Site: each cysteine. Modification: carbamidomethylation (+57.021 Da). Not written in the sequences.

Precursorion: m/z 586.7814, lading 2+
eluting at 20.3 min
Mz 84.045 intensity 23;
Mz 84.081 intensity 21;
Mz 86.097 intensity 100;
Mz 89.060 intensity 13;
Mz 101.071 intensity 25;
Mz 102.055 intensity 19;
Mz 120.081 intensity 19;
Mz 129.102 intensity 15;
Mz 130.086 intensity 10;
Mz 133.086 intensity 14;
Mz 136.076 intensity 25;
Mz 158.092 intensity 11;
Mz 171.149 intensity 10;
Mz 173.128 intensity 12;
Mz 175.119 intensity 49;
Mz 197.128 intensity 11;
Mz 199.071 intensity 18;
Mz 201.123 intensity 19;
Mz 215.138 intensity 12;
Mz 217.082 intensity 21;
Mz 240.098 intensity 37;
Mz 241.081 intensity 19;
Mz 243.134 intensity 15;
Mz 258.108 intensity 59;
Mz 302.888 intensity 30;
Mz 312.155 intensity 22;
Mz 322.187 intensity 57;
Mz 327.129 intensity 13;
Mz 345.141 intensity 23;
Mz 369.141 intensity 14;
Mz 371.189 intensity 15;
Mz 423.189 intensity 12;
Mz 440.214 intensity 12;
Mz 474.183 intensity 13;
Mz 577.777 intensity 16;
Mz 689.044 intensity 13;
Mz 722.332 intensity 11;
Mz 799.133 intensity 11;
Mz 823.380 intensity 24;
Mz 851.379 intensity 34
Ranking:
1. LSEQELEFR and a sodium ion in place of a proton (+21.982 Da), position not fixed by the fragments (confidence 0.90)
From protein: MICOS complex subunit Mic60 (Immt, Q8CAQ8)
Position in protein: 516-524
Taxon: Mus musculus
Neutral mass: 1171.548 Da
Fragment ions: 86.097 Imm-L/I, 258.108 internal-EQ, 322.187 y2, 175.119 y1, 240.098 internal-EQ-H2O, 851.379 b7, 101.071 Imm-Q, 823.380 a7, 345.141 internal-SEQ, 84.045 Imm-E-H2O, 312.155 b3-H2O, 217.082 internal-SE, 201.123 b2, 102.055 Imm-E, 120.081 Imm-F, 199.071 internal-SE-H2O, 577.777 precursor-H2O++, 243.134 internal-LE, 327.129 internal-SEQ-H2O, 440.214 b4-H2O, 215.138 internal-LE-CO, 173.128 a2, 158.092 y1-NH3, 722.332 b6

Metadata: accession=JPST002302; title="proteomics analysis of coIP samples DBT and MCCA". Biological source: Mus musculus. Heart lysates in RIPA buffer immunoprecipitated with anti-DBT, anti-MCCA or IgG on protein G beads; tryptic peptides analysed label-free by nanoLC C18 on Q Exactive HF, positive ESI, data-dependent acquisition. Experimental condition: treatment: IgG control pull-down. Proteins were subjected to digestion with trypsin. Fragmentation by HCD.